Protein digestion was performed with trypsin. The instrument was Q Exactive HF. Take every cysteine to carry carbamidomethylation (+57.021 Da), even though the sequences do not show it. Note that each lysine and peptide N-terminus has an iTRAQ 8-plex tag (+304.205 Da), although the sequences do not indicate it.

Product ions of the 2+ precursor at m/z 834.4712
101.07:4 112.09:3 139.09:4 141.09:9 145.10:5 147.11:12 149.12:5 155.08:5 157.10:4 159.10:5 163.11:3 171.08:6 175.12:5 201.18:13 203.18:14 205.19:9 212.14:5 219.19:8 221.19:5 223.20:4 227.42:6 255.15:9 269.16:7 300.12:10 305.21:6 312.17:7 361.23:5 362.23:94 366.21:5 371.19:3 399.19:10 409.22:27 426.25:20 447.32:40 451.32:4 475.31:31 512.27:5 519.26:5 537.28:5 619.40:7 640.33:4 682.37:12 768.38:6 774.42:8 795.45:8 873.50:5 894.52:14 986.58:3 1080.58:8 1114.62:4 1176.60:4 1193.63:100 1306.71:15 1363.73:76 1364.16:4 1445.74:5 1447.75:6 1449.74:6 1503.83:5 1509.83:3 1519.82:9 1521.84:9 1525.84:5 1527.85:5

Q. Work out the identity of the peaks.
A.
175.12	y1+ +R
426.25	y4+ +PGP
682.37	y7+ +GAQ
795.45	y8+ +L
894.52	y9+ +V
1080.58	y11+ +GE
1193.63	y12+ +P[Oxidation]
1306.71	y13+ +L
362.23	b1+ +G
475.31	b2+ +L
774.42	b5+ +P[Oxidation]GE
873.50	b6+ +V
986.58	b7+ +L
1114.62	b9+ +GA
255.15	y2-NH3+
312.17	y3-NH3+
409.22	y4-NH3+
537.28	y5-NH3+
1176.60	y12-NH3+
447.32	a2+
155.08	internal-PG
171.08	internal-P[Oxidation]G
300.12	internal-P[Oxidation]GE
399.19	internal-P[Oxidation]GEV
512.27	internal-P[Oxidation]GEVL
101.07	immonium Q
112.09	immonium R-NH3

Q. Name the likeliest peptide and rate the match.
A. GLP[Oxidation]GEVLGAQPGPR
Probability correct: 0.90
Competing matches: -

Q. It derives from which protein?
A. Collagen IV NC1 domain-containing protein (A0A8C2P3Z8), residues 770 to 783 (not unique: other genes encoding it, 1).

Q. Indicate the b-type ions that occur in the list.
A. b1, b2, b5, b6, b7 and b9.